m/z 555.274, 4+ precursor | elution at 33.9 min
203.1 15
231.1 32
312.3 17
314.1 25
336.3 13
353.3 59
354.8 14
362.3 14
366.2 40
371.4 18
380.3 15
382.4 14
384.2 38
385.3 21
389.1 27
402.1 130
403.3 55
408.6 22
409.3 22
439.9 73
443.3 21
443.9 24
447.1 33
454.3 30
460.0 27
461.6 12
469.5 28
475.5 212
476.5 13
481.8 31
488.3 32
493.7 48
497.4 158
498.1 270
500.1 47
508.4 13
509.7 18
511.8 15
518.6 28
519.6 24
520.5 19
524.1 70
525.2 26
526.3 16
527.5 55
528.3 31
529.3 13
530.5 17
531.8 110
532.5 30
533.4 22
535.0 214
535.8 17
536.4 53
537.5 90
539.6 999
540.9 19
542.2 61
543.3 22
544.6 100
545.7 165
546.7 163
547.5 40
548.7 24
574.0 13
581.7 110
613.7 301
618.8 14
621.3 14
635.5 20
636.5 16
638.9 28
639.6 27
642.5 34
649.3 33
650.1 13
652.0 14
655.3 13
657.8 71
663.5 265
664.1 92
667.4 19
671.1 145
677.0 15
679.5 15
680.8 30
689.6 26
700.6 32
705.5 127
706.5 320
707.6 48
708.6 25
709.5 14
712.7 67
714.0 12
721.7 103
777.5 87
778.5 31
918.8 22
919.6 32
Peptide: TEFRDKTDYIM(ox)YNPRPR
Est. probability: 99%
Runners-up: -
Mods: oxidation on M11
Molecular formula: C97H148N28O30S
Calculated monoisotopic mass: 2217.0637 Da
Bonds covered: 7 of 16
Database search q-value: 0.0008
Protein: ATP-dependent 6-phosphofructokinase (pfk, O15648)
Protein positions: 50-66
Taxon: Trypanosoma brucei
Order taken from the database: F3-D5, I10-R17
Peak annotations: b2 at 231.1 | y7 2+ or y11-H2O 3+ at 475.5 | b8 2+ at 497.4 | y8 2+ at 531.8 | y9 2+ at 613.7 | b5 at 649.3 | y15 3+ at 663.5 | y10 2+ at 671.1 | y16 3+ at 706.5 | y11 2+ at 721.7 | b6 at 777.5 | b6 isotope at 778.5

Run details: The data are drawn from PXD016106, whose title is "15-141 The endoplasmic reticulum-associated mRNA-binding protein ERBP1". This one is from Trypanosoma brucei. Experimental condition: material: bloodstream-form cells, affinity-purified protein complexes; extract: tandem affinity purification eluate. Proteins were cut into peptides with trypsin. Peptides were fragmented with CID and the spectra were recorded on LTQ Orbitrap. Fragment m/z values are accurate only to about 0.5.